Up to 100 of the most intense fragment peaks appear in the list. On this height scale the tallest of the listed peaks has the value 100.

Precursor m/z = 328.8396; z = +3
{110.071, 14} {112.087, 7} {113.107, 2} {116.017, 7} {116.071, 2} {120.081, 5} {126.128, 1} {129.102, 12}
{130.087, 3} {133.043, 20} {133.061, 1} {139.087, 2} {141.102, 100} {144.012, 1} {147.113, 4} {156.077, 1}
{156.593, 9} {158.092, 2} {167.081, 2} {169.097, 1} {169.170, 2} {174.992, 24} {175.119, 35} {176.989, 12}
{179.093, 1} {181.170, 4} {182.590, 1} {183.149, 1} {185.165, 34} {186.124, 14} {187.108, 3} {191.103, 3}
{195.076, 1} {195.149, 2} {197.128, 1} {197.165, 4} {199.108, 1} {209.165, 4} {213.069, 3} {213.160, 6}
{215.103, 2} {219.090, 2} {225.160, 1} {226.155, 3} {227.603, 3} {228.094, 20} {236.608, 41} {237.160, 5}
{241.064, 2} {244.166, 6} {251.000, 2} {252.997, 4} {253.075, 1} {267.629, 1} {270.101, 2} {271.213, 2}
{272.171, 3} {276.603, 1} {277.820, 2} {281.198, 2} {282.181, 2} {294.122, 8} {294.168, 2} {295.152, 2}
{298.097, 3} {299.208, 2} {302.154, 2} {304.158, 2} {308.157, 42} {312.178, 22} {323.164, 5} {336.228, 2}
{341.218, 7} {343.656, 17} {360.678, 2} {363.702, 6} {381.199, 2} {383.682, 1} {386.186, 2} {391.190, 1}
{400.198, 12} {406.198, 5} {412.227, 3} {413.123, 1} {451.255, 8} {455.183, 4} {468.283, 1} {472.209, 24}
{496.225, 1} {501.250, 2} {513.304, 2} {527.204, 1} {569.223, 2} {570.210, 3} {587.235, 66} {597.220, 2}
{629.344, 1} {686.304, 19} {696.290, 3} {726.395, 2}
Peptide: K[Carbamidomethyl]LVDC[Carbamidomethyl]HR
Conf.: 70%
Runners-up: [Carbamidomethyl]-KLVDC[Carbamidomethyl]HR (prob. 20%)
Protein match: DNA repair protein RAD50 (RAD50, Q92878)
Taxon: Homo sapiens
Labelled peaks (best match): imm H at 110.071, imm R-17 at 112.087, imm C(cam) at 133.043, b2-18^2 at 141.102, y2^2 at 156.593, y1-17 at 158.092, y1 at 175.119, internal LV-28 at 185.165, internal VD-28 at 187.108, internal LV at 213.160, internal VD at 215.103, y3-17^2 at 228.094, y3^2 at 236.608, internal C[Carbamidomethyl]H-28 at 270.101, a2 at 271.213, b2-18 at 281.198, b2-17 at 282.181, y4^2 at 294.122, y2-18 at 294.168, y2-17 at 295.152, internal C[Carbamidomethyl]H at 298.097, b2 at 299.208, y2 at 312.178, precursor-17^3 at 323.164, y5^2 at 343.656, y6-18^2 at 391.190, y6^2 at 400.198, internal DC[Carbamidomethyl]H at 413.123, y3-17 at 455.183, y3 at 472.209, b4 at 513.304, y4-18 at 569.223, y4-17 at 570.210, y4 at 587.235, y5 at 686.304

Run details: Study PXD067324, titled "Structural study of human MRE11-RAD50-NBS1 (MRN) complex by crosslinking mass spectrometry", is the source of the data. Sample organism: Homo sapiens. Experimental condition: material: purified recombinant MRN complex with ATM and DNA; strain: Expi293F (expression host); treatment: BS3 crosslinking with 80 bp dsDNA, ATP and ATM; extract: in-gel trypsin digest. The peptides come from proteins digested with trypsin. Source instrument: Orbitrap Exploris 480. These are deconvoluted peaks, so an ion of higher charge, the precursor included, can appear at its 1+ m/z.